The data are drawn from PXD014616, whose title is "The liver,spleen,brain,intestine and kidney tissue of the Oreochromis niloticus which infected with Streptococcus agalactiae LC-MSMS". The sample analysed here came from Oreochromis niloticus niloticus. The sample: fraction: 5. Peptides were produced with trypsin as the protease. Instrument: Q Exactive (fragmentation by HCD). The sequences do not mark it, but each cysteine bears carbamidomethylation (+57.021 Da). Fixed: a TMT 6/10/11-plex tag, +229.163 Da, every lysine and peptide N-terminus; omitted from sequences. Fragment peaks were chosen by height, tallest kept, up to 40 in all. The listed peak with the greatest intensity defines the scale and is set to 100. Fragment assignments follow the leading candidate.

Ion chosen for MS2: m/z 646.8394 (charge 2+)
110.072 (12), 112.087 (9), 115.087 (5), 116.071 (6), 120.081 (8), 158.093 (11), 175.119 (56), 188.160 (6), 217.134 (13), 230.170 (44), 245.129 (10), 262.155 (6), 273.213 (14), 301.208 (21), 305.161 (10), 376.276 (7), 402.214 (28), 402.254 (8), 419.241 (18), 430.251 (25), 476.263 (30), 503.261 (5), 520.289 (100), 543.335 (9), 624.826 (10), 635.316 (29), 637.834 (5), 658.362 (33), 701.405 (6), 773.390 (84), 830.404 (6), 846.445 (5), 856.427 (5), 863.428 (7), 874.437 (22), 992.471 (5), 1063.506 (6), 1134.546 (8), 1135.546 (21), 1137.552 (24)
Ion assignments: y1 +R 175.119; y3 +PF 419.241; y4 +T 520.289; y5 +D 635.316; y7 +LD 863.428; y8 +E 992.471; b1 +A 301.208; b2 +E 430.251; b3 +L 543.335; b4 +D 658.362; b5 +D 773.390; b6 +T 874.437; y1-17 158.093; y2-17 305.161; y3-17 402.214; y4-17 503.261; b6-18 856.427; a1 273.213; a2 402.254; a6 846.445; prec-18^2+ 637.834; int PF-28 217.134; int PF 245.129; imm R-17 112.087; imm F 120.081; whole tag 230.170
Interpretation: AELDDTPFR (high)
Formula: C54[13C]4H90N13[15N]O19
Calculated monoisotopic mass: 1291.6611 Da
Share of listed intensity explained: 79%
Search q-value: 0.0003
Protein match: Non-POU domain containing, octamer-binding (NONO, I3KXF6)
Location: 116-124
Protein's organism: Oreochromis niloticus
Precursor neutral mass: 1291.664 Da